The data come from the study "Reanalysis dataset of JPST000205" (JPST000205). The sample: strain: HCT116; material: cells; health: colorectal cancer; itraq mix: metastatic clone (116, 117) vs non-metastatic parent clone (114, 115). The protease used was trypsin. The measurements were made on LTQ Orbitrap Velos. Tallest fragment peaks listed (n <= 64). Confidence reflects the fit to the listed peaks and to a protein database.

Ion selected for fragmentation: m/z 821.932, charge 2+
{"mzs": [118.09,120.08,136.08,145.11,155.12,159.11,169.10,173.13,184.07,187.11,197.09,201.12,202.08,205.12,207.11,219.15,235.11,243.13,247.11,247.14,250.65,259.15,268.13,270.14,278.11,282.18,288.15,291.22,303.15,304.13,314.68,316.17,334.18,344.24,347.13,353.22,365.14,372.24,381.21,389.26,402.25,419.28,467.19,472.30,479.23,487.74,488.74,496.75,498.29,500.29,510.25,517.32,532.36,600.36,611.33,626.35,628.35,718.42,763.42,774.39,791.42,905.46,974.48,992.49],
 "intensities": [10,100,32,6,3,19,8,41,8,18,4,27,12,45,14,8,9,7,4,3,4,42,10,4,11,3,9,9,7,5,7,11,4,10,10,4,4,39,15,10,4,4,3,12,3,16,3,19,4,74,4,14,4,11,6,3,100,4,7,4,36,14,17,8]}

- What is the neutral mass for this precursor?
  1641.849 Da, the result of (m/z minus 1.00728) times 2.

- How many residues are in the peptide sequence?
  Its length is 13 residues.

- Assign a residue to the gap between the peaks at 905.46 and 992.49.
  Gap: 87.03 | Match: serine (S) | Residue mass: 87.03

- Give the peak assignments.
  y1 +V = 118.09; y2 +S = 205.12; b1 +(itraq4)-N = 259.15; b2 +I = 372.24; b3 +Q = 500.29; b4 +Q = 628.35; b5 +Y = 791.42; b6 +N = 905.46; b7 +S = 992.49; y2-H2O = 187.11; b4-NH3 = 611.33; b5-NH3 = 774.39; b7-H2O = 974.48; a2 = 344.24; a3 = 472.30; a4 = 600.36; a5 = 763.42; SL-CO internal = 173.13; NS-H2O internal = 184.07; SL internal = 201.12; NS internal = 202.08; SF-CO internal = 207.11; FV-CO internal = 219.15; SF internal = 235.11; FV internal = 247.14; SLS-H2O internal = 270.14; YN internal = 278.11; SLS internal = 288.15; SFV-H2O internal = 316.17; SFV internal = 334.18; YNS-H2O internal = 347.13; YNS internal = 365.14; imm(F) = 120.08; imm(Y) = 136.08

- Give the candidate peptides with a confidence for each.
  (itraq4)-NIQQYNSFVSLSV, very strong, 99%

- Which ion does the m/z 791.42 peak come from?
  m/z 791.42 is due to b5, that is, the first 5 residues (NIQQY), charge 1+.

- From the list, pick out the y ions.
  y1 and y2.